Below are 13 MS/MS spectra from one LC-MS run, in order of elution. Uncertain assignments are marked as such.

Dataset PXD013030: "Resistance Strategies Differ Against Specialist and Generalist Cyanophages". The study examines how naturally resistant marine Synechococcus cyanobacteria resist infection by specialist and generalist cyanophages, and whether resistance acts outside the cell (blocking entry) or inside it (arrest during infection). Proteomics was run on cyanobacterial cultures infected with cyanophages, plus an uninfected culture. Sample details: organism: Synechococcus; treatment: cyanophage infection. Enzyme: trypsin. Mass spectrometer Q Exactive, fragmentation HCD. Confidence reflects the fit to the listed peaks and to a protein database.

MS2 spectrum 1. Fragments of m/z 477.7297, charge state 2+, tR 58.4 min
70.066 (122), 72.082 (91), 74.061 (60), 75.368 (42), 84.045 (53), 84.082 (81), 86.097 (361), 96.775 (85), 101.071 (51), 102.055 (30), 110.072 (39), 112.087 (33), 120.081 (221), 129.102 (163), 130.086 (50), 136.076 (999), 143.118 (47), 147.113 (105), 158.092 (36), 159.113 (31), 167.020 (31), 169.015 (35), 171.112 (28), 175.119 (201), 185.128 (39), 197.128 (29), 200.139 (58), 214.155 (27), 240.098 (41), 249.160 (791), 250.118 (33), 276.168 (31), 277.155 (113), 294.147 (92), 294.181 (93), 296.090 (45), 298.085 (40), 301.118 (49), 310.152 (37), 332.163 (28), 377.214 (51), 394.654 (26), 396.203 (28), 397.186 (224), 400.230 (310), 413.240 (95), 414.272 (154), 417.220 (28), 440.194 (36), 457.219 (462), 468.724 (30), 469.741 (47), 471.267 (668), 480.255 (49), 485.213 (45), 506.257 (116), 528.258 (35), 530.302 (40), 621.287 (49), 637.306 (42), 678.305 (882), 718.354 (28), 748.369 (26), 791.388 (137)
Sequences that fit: {"YLGDETTR": "almost certain"}
Elemental formula: C40H63N11O16
Mass error: -0.6 ppm
Cleavages seen: 7 of 7
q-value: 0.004
Precursor neutral mass: 953.445 Da
Labelled peaks:
ion	m/z
immonium Y	136.08
y6	678.31
a2	249.16
immonium L/I	86.10
y1	175.12
y7	791.39
y4	506.26
b2	277.16
immonium T	74.06
immonium E-18	84.05
y3	377.21
y5	621.29
internal LG-28	143.12
y1-17	158.09
immonium R-17	112.09
y2	276.17
precursor-18^2+	468.72
immonium E	102.06
internal LG	171.11
y7^2+	396.20

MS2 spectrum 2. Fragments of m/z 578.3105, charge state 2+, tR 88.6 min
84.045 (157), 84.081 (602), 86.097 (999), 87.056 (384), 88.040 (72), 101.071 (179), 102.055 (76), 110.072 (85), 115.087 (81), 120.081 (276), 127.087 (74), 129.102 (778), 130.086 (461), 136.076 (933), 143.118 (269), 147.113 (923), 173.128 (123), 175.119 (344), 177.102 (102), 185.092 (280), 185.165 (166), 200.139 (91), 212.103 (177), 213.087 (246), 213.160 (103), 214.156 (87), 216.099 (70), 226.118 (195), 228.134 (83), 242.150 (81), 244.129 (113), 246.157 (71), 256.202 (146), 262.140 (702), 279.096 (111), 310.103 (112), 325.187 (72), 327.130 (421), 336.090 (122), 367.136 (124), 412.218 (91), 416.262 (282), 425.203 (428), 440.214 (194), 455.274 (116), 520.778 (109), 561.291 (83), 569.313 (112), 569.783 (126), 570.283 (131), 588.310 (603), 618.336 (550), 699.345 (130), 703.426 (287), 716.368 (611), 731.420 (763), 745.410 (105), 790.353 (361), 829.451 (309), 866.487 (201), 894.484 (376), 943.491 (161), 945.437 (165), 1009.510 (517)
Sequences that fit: {"[Carbamidomethyl]-RALGYIYDK": "about even"}
Precursor neutral mass: 1154.606 Da
Labelled peaks:
ion	m/z
immonium L/I	86.10
immonium Y	136.08
y1	147.11
y1-18	129.10
b6	731.42
y2	262.14
immonium K-17	84.08
b5	618.34
b8	1009.51
y1-17	130.09
y3	425.20
b7	894.48
a6	703.43
a7	866.49
b4	455.27
y2-18	244.13
internal YD	279.10
internal ALG	242.15
immonium D	88.04

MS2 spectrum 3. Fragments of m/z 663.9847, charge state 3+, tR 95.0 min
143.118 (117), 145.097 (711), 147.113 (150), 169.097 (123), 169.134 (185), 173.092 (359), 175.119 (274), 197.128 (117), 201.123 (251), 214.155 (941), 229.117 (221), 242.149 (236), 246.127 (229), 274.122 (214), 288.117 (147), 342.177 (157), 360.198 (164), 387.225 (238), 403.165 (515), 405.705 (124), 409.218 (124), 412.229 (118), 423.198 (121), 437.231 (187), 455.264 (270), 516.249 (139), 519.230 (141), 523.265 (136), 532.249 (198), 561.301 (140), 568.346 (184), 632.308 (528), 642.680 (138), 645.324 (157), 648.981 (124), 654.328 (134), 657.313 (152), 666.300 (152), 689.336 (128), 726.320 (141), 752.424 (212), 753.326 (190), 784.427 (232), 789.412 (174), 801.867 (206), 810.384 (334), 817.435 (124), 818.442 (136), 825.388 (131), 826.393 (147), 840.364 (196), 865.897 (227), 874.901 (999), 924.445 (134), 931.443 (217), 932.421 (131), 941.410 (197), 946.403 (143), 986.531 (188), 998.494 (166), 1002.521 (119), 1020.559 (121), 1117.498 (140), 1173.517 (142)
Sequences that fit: {"VGTQHFASLTGYGHGDQGR as its M+2 isotope": "highly likely"}
Elemental formula: C85H126N28O28
Cleavages seen: 8 of 18
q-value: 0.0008
Precursor neutral mass: 1988.932 Da (M+2 peak)
Labelled peaks:
ion	m/z
b8-18	810.38
y1	175.12
y16^2+	865.90
y15^2+	801.87
y5	532.25
y3	360.20
precursor-18^3+	657.31
y9	946.40
y7	726.32
b5	523.27
b9-17	924.45
b8-18^2+	405.71

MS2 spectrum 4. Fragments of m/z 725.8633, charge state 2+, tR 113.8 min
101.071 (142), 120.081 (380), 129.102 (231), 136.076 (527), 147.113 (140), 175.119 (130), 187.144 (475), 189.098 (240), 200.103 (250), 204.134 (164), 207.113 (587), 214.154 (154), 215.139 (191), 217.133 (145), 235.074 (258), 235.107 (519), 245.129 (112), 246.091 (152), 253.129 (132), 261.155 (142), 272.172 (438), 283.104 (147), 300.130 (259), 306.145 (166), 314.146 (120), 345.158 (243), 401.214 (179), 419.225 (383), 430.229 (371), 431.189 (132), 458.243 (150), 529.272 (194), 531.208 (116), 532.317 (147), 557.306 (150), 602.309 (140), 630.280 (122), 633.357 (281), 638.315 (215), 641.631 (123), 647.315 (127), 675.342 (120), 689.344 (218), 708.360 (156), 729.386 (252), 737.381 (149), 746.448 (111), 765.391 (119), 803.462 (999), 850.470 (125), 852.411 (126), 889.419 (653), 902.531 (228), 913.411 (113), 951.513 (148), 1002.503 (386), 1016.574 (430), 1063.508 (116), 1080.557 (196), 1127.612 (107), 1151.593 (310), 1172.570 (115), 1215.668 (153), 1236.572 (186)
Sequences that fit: {"[Carbamidomethyl]-NQAETLVYQAEK": "less likely"}
Precursor neutral mass: 1449.712 Da
Labelled peaks:
ion	m/z
immonium Y	136.08
y10	1151.59
b2	300.13
y1-18	129.10
y5	638.32
y9	1080.56
y6	737.38
y8	951.51
b2-17	283.10
immonium Q	101.07
y1	147.11
y7	850.47

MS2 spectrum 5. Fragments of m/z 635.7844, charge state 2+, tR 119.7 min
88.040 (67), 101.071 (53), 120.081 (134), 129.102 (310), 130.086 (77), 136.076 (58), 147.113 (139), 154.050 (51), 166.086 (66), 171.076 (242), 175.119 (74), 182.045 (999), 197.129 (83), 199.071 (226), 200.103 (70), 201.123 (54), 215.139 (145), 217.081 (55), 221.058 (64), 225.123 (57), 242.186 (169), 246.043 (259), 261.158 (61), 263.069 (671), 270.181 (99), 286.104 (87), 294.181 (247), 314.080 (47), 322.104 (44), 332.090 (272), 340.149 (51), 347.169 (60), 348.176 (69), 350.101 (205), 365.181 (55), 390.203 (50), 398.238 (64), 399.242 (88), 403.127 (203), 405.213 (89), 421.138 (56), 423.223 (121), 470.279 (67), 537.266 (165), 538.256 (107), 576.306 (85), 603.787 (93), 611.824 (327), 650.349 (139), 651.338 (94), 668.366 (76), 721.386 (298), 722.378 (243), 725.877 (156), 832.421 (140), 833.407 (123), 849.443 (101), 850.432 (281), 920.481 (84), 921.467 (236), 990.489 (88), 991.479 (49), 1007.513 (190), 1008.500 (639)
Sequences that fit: {"DM[Oxidation]SAQALN[Deamidated]EFK": "more likely than not", "DM[Oxidation]SAQ[Deamidated]ALNEFK": "less likely"}
Too few site-determining ions to place the modification firmly.
Precursor neutral mass: 1269.554 Da
Labelled peaks for the leading candidate:
ion	m/z
b2	263.07
y9	1008.50
y1-18	129.10
y7	850.43
b3-18	332.09
y2	294.18
y6	722.38
y8	921.47
b2-64	199.07
b3	350.10
b4-18	403.13
y7-18	832.42
y1	147.11
immonium F	120.08
y7-17	833.41
y3	423.22
y4	538.26
y5	651.34
precursor-64^2+	603.79
y3-18	405.21
y9-18	990.49
b3-64	286.10
y1-17	130.09
internal AQ	200.10
a1	88.04
b4	421.14
immonium Q	101.07
y9-17	991.48
a3	322.10

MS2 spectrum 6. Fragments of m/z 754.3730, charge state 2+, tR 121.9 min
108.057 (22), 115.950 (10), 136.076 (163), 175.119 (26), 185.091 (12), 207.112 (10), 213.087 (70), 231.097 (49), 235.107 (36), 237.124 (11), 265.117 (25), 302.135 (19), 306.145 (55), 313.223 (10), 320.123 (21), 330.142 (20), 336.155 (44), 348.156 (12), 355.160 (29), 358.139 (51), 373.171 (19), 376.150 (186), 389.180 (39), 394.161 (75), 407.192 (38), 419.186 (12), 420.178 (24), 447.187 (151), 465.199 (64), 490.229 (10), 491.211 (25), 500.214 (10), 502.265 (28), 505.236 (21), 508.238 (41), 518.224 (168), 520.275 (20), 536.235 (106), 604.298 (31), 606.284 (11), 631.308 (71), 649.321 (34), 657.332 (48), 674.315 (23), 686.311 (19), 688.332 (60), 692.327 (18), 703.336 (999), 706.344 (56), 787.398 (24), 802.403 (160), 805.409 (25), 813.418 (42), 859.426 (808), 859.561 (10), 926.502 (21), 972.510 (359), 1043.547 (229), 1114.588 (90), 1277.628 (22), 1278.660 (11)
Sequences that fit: {"ETYAALGVPTGS[Formyl]ASR": "about even", "ETYAALGVPTGSAS[Formyl]R": "about even"}
Too few site-determining ions to place the modification firmly.
Precursor neutral mass: 1506.731 Da
Labelled peaks for the leading candidate:
ion	m/z
y7	703.34
y9	859.43
y10	972.51
y11	1043.55
b3-18	376.15
b5-18	518.22
immonium Y	136.08
y8	802.40
b4-18	447.19
b5	536.24
y12	1114.59
b3	394.16
b6-18	631.31
b2-18	213.09
b4	465.20
b7-18	688.33
b7	706.34
internal YAA	306.15
b2	231.10
internal TYA	336.16
a5	508.24
internal TYAA	407.19
internal YA	235.11
b6	649.32
y1	175.12
internal TY	265.12
b8	805.41
b8-18	787.40
y5	505.24
y7-17	686.31
internal TY-28	237.12
y6	606.28
internal YA-28	207.11

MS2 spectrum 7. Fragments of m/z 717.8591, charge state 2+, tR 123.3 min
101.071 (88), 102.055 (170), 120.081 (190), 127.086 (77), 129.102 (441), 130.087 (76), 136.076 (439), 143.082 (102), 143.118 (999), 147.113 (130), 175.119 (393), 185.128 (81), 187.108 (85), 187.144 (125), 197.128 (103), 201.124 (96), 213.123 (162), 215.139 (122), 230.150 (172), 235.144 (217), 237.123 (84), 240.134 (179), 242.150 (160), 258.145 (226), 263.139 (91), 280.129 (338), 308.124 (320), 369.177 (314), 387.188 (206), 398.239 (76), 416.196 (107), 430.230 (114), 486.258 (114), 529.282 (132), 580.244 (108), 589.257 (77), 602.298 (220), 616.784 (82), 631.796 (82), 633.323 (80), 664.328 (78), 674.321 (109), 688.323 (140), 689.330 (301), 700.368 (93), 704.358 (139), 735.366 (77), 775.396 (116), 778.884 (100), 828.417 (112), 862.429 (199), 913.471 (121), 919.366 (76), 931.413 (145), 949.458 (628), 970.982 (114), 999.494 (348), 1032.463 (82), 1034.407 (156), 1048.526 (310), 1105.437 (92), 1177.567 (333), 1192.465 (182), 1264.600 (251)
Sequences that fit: {"[Carbamidomethyl]-LSEVSSAAEELSR": "highly likely"}
Elemental formula: C58H99N17O25
Mass error: +2.7 ppm
Cleavages seen: 9 of 12
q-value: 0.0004
Precursor neutral mass: 1433.704 Da
Labelled peaks:
ion	m/z
a1	143.12
y9	949.46
y1	175.12
y11	1177.57
b3-18	369.18
y10	1048.53
y12	1264.60
b2	258.15
b3	387.19
y8	862.43
b2-18	240.13
a2	230.15
immonium E	102.06
y6	704.36
y7	775.40
b4	486.26
y5	633.32

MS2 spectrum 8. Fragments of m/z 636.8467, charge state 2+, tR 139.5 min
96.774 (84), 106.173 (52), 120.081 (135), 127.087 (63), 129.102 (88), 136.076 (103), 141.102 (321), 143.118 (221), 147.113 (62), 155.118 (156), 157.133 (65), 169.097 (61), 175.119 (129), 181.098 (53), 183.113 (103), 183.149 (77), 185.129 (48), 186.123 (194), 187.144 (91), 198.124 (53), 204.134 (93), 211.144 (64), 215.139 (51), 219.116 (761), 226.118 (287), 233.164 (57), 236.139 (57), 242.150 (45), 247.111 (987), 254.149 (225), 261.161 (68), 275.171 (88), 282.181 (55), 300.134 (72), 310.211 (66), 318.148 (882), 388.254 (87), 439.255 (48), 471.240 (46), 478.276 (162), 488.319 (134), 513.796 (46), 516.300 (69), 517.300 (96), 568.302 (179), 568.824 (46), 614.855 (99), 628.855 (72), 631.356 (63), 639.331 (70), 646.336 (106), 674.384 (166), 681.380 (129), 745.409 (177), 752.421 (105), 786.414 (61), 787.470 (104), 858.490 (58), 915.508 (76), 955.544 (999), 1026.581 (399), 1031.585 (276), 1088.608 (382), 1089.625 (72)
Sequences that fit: none found
Precursor neutral mass: 1271.679 Da

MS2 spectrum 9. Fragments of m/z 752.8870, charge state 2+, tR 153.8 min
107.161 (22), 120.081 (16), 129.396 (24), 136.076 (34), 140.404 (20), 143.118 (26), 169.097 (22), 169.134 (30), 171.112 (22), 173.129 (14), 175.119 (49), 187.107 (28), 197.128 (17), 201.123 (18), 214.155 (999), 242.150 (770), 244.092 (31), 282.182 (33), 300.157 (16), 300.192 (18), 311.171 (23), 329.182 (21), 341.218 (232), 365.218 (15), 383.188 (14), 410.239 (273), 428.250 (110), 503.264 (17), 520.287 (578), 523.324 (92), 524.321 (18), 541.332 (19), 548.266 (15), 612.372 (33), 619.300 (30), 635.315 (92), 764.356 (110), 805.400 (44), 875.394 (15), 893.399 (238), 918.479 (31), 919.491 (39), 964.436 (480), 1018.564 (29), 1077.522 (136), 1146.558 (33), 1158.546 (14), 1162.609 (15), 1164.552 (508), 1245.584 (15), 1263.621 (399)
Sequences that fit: {"[Carbamidomethyl]-ALVSLAEEDPTFR": "more likely than not"}
Precursor neutral mass: 1503.759 Da
Labelled peaks:
ion	m/z
a2	214.16
b2	242.15
y4	520.29
y10	1164.55
y8	964.44
y11	1263.62
b4-18	410.24
y7	893.40
b3	341.22
y9	1077.52
b4	428.25
y6	764.36
b5-18	523.32
y5	635.32
y1	175.12
b6	612.37
internal LVS-18	282.18
internal VS	187.11
internal VS-18	169.10
b5	541.33
internal LVS	300.19
internal SL	201.12
y4-17	503.26
immonium F	120.08
y7-18	875.39
internal SL-28	173.13

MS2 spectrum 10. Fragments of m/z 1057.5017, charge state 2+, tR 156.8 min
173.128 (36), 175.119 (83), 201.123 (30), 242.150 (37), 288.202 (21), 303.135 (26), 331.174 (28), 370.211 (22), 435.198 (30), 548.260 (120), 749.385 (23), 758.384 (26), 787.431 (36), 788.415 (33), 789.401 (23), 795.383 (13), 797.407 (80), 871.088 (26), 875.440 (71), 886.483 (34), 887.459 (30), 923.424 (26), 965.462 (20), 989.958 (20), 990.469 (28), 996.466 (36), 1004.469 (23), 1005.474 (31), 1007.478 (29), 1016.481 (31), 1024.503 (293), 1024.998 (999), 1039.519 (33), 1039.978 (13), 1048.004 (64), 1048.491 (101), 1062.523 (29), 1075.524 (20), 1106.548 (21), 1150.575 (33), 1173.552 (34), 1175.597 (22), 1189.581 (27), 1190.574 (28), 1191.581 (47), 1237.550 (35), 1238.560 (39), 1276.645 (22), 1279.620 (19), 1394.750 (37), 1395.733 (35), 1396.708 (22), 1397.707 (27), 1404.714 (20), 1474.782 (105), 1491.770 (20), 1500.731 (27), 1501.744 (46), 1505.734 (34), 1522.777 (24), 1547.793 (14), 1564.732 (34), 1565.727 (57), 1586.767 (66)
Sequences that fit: {"YRDM[Oxidation]LVEAGADVLDNQMR as its M+2 isotope": "highly likely"}
Elemental formula: C87H142N26O31S2
Cleavages seen: 6 of 17
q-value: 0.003
Precursor neutral mass: 2112.989 Da (M+2 peak)
Labelled peaks:
ion	m/z
precursor-64^2+ iso1	1025.00
precursor-64^2+	1024.50
y4	548.26
y1	175.12
y7	875.44
b14 iso1	1565.73
b14-64 iso1	1501.74
b11 iso1	1238.56
b11	1237.55
b11-64	1173.55
b14	1564.73
b3	435.20
y8	990.47
b14-64	1500.73
b7	923.42

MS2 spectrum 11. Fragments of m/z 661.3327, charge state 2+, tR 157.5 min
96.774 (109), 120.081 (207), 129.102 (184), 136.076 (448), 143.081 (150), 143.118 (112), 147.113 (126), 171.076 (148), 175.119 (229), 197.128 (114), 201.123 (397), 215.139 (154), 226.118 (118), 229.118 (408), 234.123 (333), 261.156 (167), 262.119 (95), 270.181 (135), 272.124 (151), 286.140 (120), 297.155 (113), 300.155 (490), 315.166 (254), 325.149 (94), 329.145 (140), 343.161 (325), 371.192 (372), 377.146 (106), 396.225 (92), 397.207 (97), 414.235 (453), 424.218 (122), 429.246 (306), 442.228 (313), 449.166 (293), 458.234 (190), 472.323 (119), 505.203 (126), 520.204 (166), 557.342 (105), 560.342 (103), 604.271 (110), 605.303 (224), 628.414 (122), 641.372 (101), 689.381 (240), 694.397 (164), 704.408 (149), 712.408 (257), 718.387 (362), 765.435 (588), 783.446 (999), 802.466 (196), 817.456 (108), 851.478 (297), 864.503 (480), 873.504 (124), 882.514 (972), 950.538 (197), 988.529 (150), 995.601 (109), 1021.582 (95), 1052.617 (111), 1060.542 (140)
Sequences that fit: {"[Carbamidomethyl]-GFDQVIFPADR": "more likely than not"}
Precursor neutral mass: 1320.651 Da
Labelled peaks:
ion	m/z
y6	718.39
a2	234.12
y1	175.12
y5	605.30
immonium F	120.08
y4	458.23
y9	1060.54
b4	505.20
b5	604.27
y7	817.46
b3	377.15
b2	262.12

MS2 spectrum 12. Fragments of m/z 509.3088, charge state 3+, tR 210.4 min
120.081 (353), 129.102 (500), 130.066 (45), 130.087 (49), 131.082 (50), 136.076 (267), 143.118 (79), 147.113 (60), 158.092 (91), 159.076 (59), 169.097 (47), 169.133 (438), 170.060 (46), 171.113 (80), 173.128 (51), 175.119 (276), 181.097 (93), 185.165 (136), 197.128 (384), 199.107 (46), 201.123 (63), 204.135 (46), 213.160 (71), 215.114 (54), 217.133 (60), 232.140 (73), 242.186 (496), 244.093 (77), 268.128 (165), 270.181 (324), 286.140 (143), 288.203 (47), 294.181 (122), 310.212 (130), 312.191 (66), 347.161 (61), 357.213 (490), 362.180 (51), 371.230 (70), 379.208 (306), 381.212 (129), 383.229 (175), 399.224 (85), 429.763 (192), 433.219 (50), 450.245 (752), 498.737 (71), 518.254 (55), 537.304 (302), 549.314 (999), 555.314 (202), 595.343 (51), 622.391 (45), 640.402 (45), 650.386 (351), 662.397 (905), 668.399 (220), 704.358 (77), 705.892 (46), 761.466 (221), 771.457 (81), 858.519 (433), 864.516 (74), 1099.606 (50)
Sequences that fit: {"[Carbamidomethyl]-VISPTLPVIVAFGR": "more likely than not"}
Precursor neutral mass: 1524.905 Da
Labelled peaks:
ion	m/z
y5	549.31
y6	662.40
y4	450.25
a1	129.10
a2	242.19
b3	357.21
internal PV-28	169.13
y8	858.52
internal PV	197.13
immonium F	120.08
b6-18	650.39
b2	270.18
y3	379.21
b5-18	537.30
y1	175.12
y7	761.47
b6	668.40
b5	555.31
y8^2+	429.76
internal SPT-18	268.13
internal SPT	286.14
internal VI-28	185.17
internal LPV	310.21
internal PTL-18	294.18
internal PT-18	181.10
y1-17	158.09
internal ISPT	399.22
internal VA	171.11
internal VA-28	143.12
b8	864.52
y2	232.14
internal VI	213.16
internal PTL	312.19
internal IS	201.12
y2-17	215.11
internal IS-28	173.13
y3-17	362.18
y4-17	433.22
internal PT	199.11
a6	640.40

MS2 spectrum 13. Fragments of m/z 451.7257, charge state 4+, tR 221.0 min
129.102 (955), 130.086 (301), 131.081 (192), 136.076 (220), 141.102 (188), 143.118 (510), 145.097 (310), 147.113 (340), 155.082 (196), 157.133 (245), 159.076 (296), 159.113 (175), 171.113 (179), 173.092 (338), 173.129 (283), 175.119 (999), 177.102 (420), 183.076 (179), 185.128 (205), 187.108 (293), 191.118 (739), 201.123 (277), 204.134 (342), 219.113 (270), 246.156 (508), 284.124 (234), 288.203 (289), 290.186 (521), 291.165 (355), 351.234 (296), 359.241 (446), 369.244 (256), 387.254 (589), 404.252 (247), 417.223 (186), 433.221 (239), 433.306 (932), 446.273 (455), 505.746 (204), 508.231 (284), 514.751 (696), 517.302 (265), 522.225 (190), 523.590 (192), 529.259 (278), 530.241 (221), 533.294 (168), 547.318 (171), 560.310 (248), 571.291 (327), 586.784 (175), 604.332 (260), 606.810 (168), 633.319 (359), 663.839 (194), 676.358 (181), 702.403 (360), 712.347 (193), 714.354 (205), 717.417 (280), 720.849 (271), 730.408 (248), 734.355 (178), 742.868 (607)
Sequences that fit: not identified
Precursor neutral mass: 1802.874 Da